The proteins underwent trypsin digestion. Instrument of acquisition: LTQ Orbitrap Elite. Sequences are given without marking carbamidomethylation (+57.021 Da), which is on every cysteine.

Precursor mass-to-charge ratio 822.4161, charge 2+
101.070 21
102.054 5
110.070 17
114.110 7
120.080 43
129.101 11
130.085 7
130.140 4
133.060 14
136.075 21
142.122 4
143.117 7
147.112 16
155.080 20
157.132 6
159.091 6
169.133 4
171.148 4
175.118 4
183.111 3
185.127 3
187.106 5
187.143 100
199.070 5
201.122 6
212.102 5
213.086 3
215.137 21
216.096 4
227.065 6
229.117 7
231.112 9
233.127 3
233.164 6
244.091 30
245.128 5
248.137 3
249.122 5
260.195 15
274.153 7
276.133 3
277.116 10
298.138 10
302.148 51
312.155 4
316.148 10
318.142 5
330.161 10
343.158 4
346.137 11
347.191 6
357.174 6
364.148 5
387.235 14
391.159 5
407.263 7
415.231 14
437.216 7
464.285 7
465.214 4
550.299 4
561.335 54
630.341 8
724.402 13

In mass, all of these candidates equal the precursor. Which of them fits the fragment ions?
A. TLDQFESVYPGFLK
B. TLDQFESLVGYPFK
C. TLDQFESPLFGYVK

TLDQFESVYPGFLK (A). Matches among the b and y ions: 8 for A, 3 for B and 3 for C.

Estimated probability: 99%
Fragment matches: imm Q = 101.07, imm E = 102.05, imm F = 120.08, y1-H2O = 129.10, y1-NH3 = 130.09, imm Y = 136.08, y1 = 147.11, internal PG = 155.08, internal SV = 187.11, a2 = 187.14, internal LD-CO = 201.12, b2 = 215.14, internal DQ-CO = 216.10, internal LD = 229.12, internal DQ = 244.09, internal QF-CO = 248.14, internal FE-CO = 249.12, y2 = 260.20, internal QF = 276.13, internal FE = 277.12, internal ESV-H2O = 298.14, internal PGF = 302.15, b3-H2O = 312.16, internal ESV = 316.15, internal YPG = 318.14, b3 = 330.16, internal FES-H2O = 346.14, internal LDQ = 357.17, internal FES = 364.15, internal DQF = 391.16, y3 = 407.26, internal PGFL = 415.23, y4 = 464.29, internal YPGF = 465.21, y5 = 561.34, y6 = 724.40